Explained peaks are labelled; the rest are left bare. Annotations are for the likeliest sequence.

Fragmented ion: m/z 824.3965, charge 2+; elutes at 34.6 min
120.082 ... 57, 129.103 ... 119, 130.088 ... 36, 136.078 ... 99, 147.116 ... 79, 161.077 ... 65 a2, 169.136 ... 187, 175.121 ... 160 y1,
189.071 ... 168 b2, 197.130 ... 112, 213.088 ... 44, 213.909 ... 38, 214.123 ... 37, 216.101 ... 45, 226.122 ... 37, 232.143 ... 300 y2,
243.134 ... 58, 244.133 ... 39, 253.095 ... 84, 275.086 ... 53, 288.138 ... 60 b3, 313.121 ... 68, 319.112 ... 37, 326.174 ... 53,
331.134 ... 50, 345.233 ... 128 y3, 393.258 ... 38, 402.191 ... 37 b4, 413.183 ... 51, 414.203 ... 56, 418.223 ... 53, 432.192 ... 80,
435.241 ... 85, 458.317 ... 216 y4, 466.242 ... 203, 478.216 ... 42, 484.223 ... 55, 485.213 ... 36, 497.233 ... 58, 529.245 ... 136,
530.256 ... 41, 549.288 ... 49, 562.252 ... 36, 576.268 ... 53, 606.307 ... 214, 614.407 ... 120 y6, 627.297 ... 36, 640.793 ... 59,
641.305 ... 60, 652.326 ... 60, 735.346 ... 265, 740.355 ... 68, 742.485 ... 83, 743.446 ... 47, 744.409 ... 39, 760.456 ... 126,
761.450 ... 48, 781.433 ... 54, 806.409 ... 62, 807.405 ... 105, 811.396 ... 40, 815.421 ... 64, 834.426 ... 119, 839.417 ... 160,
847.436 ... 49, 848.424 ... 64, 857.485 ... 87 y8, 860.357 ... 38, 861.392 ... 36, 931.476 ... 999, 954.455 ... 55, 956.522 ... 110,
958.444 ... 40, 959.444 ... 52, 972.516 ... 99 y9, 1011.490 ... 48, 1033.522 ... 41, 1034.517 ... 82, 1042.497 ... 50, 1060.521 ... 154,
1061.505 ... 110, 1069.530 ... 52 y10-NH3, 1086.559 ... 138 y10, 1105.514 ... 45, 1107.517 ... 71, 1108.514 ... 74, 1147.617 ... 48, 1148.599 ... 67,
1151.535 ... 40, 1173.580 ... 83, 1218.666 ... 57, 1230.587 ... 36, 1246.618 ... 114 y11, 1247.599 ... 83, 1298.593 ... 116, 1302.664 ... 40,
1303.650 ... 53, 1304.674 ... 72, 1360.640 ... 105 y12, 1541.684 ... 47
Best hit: GMVNC(+57.02)NDDQGVLLGR (prob. 0.99)
Formula: C65H110N22O24S2
Monoisotopic mass: 1646.7505 Da
Backbone bonds with an ion: 11 of 14
Source protein: Protein-glutamine gamma-glutamyltransferase 2 (TGM2, P21980)
Residues: 226-240
Order taken from the database: G1-M2, D8-Q9, G10-V11

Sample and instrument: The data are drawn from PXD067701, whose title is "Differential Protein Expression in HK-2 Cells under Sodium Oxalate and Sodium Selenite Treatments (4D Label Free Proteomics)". Origin (species): Homo sapiens. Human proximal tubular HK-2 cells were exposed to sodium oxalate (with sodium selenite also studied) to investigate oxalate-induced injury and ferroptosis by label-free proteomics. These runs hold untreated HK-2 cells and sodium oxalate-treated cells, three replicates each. Recorded for this sample: strain: HK-2; material: cells; treatment: sodium oxalate. Proteins were proteolysed with trypsin. Run on Q Exactive, fragmented with HCD.